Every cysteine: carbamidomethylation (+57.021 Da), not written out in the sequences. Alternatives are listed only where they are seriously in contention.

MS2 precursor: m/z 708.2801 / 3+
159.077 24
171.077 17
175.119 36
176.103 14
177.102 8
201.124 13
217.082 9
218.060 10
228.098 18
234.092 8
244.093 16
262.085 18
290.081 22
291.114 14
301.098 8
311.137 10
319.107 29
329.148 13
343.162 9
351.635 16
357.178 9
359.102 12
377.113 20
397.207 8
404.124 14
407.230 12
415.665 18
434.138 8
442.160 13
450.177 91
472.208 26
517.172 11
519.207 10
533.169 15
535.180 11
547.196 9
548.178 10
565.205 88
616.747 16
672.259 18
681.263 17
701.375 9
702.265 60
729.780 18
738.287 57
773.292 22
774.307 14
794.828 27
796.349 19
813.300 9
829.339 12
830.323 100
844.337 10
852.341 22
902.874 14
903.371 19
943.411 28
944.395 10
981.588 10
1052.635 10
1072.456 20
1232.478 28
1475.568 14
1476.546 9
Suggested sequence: TGCTDINECEIGAHN(+0.98)CDR
Probability correct: 0.99
Elemental formula: C80H127N27O35S3 | Mass error: +1.6 ppm | Bond coverage: 15 of 17 | Precursor neutral mass: 2121.818 Da | Order taken from the database: T1-G2, C16-D17
Fragment annotation:
175.119 y1
450.177 y3
565.205 y4
702.265 y5
351.635 y5^2
773.292 y6
830.323 y7
415.665 y7^2
943.411 y8
472.208 y8^2
1072.456 y9
1232.478 y10
616.747 y10^2
681.263 y11^2
1475.568 y12
738.287 y12^2
794.828 y13^2
852.341 y14^2
902.874 y15^2
159.077 b2
319.107 b3
535.180 b5
217.082 y3-NH3^2
547.196 y4-H2O
548.178 y4-NH3
813.300 y7-NH3
672.259 y11-H2O^2
729.780 y12-NH3^2
301.098 b3-H2O
517.172 b5-H2O
291.114 a3
218.060 int. GC
234.092 int. CT-CO
244.093 int. NE
262.085 int. CT
290.081 int. EC
343.162 int. DIN
357.178 int. INE
359.102 int. CTD-H2O
377.113 int. CTD
404.124 int. NEC
434.138 int. GCTD
533.169 int. NECE
903.371 y15^2 13C

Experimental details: The sample was taken from Sus scrofa domesticus. Decellularized porcine heart extracellular matrix (HEM) hydrogel, used as a scaffold for engineered human cardiac tissues, was profiled by bottom-up proteomics. The design tests reproducibility across production batches from one donor (A#1–A#3) and across different donor hearts (A, B, C). The sample: material: decellularized heart extracellular matrix hydrogel. The proteins were cleaved with trypsin. Acquisition details: instrument Q Exactive HF, fragmentation HCD.